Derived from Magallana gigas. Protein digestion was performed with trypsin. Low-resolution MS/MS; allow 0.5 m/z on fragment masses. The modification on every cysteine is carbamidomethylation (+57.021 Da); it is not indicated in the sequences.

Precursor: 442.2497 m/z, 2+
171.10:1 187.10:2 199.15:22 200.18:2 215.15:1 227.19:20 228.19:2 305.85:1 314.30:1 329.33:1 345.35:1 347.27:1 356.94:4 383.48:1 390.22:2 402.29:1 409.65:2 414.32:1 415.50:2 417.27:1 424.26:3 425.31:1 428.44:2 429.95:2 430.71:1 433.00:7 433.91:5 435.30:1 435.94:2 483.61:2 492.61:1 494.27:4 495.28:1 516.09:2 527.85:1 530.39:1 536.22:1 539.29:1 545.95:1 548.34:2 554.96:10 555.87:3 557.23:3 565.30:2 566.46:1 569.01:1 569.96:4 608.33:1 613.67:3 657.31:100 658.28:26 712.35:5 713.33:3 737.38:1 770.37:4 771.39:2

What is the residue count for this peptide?
Its length is 7 residues.

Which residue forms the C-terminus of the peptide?
Lysine [K].

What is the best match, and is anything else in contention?
LLYFAEK (90%) or IIYFAEK (10%)
The I/L forms fit the peaks equally well.

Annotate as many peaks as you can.
199.15: a2
227.19: b2
494.27: y4
495.28: y4 iso1
657.31: y5
658.28: y5 iso1
770.37: y6
771.39: y6 iso1